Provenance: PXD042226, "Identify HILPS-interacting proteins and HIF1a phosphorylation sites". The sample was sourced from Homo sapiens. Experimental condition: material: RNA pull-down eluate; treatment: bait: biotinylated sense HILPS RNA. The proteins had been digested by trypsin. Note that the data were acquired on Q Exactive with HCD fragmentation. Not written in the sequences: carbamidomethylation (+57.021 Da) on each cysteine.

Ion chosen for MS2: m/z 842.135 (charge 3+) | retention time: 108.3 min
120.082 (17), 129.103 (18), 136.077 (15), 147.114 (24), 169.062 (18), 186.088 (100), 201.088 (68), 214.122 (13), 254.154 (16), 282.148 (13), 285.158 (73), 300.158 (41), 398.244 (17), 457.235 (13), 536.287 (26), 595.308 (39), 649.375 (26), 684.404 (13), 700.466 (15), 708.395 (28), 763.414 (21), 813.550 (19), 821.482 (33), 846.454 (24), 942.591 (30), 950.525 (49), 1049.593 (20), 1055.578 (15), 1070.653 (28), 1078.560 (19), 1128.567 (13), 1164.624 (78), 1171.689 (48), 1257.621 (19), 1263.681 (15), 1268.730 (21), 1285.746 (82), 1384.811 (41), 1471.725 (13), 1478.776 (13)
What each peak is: [(147.114, "y1 +K"), (595.308, "y5"), (708.395, "y6 +I"), (821.482, "y7 +L"), (950.525, "y8 +E"), (1049.593, "y9 +V"), (1164.624, "y10 +D"), (1263.681, "y11 +V"), (1478.776, "y13 +NT"), (186.088, "b2 +GQ"), (285.158, "b3 +V"), (398.244, "b4 +L"), (129.103, "y1-H2O"), (1055.578, "y19-NH3²⁺"), (169.062, "b2-NH3"), (457.235, "int. DVEL"), (536.287, "int. PAH[+15.9949]TL"), (649.375, "int. PAH[+15.9949]TLL"), (136.077, "Y immonium")]
Peptide: GQVLPAH[+15.9949]TLLNTVDVELIYEGVK
Certainty: tentative, 45%
Other possibilities: GQVLP[+15.9949]AHTLLNTVDVELIYEGVK, doubtful, 25%
Localization is not certain.
Observed mass: 2523.383 Da